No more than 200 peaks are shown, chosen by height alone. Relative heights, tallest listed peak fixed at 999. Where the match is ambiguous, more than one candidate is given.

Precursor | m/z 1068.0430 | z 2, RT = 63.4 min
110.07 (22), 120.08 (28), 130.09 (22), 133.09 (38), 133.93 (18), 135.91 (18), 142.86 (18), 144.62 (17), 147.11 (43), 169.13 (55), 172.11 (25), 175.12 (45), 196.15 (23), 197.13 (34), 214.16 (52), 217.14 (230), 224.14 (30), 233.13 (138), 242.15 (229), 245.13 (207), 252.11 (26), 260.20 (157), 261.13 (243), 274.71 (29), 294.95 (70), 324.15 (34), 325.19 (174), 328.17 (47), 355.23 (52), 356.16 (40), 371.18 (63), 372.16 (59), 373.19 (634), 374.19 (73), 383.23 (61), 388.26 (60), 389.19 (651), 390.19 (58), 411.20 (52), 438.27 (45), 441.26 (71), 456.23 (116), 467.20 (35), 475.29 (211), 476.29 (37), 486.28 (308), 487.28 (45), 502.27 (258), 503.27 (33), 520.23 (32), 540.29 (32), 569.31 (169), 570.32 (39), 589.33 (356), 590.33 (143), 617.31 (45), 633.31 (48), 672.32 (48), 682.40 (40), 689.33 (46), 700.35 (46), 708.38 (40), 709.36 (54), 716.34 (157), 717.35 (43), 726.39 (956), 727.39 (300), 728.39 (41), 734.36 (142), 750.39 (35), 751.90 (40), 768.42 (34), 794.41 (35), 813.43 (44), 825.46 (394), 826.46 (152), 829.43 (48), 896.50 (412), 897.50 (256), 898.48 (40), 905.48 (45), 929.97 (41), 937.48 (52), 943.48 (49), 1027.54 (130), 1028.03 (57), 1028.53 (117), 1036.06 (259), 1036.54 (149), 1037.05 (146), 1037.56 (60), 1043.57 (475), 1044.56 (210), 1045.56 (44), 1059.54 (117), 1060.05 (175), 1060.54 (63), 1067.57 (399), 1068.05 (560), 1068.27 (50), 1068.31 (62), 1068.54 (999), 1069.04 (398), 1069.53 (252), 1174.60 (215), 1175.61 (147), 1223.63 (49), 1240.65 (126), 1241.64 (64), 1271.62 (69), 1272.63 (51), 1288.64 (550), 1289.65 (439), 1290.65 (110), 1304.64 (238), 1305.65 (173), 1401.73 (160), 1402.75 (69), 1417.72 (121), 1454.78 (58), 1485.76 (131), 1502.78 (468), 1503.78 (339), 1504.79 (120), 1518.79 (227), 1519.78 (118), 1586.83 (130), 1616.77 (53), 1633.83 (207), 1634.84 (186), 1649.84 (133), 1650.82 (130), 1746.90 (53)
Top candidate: M[Oxidation]LQLMTINMFAVHNSQLK
Chance of being right: 99%
Molecular formula: C93H155N25O26S3
Monoisotopic mass: 2134.0737 Da
Precursor mass error: -1.1 ppm
Share of listed intensity explained: 68%
Bond coverage: 16 of 17
Protein's organism: Homo sapiens
Neutral mass: 2134.071 Da
Order not fixed by the main ion series: M1-L2
Assignments:
110.07  immonium H
120.08  immonium F
130.09  y1-NH3
147.11  y1
197.13  b2-CH4SO
214.16  LQ-CO internal
217.14  LM-CO internal
233.13  a2
242.15  LQ internal
245.13  LM internal
252.11  HN internal
260.20  y2
261.13  b2
325.19  b3-CH4SO
355.23  LQL internal
371.18  b3-H2O
372.16  b3-NH3
373.19  QLM internal
374.19  QLM internal 13C
388.26  y3
389.19  b3
390.19  b3 13C
438.27  b4-CH4SO
467.20  HNSQ internal
475.29  y4
476.29  y4 13C
486.28  LQLM internal
487.28  LQLM internal 13C
502.27  b4
503.27  b4 13C
569.31  b5-CH4SO
570.32  b5-CH4SO 13C
589.33  y5
590.33  y5 13C
633.31  b5
708.38  y6-H2O
709.36  y6-NH3
716.34  b6-H2O
717.35  b6-H2O 13C
726.39  y6
727.39  y6 13C
734.36  b6
751.90  y13++
825.46  y7
826.46  y7 13C
829.43  b7-H2O
896.50  y8
897.50  y8 13C
943.48  b8-H2O
1028.53  b9-CH4SO
1043.57  y9
1044.56  y9 13C
1045.56  y9 13C2
1059.54  prec-NH3++
1060.05  prec-NH3++ 13C
1060.54  prec-NH3++ 13C2
1068.05  prec++
1174.60  y10
1175.61  y10 13C
1271.62  y11-NH3
1272.63  y11-NH3 13C
1288.64  y11
1289.65  y11 13C
1290.65  y11 13C2
1401.73  y12
1402.75  y12 13C
1485.76  y13-NH3
1502.78  y13
1503.78  y13 13C
1504.79  y13 13C2
1633.83  y14
1634.84  y14 13C
1746.90  y15

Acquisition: Sample source (organism): Homo sapiens. Proteolysis was carried out with trypsin. Fragmentation = HCD.